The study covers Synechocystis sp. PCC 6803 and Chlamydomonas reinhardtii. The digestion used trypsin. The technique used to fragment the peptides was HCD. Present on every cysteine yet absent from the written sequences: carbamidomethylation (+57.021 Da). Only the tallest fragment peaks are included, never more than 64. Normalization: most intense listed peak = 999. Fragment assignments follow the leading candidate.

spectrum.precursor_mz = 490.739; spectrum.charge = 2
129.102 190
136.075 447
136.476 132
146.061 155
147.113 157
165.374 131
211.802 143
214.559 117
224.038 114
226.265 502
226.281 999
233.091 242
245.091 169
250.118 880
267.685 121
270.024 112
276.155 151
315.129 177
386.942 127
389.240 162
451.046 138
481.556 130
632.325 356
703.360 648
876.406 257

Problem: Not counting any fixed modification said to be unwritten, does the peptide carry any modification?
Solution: No, none to report.

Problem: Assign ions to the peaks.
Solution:
* 129.102 = y1-H2O
* 136.075 = imm(Y)
* 147.113 = y1
* 250.118 = a2
* 276.155 = y2
* 315.129 = int(ANE)
* 389.240 = y3
* 632.325 = y5
* 703.360 = y6

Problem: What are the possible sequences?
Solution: NYANELEK, probability 0.99

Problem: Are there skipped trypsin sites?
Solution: There are none.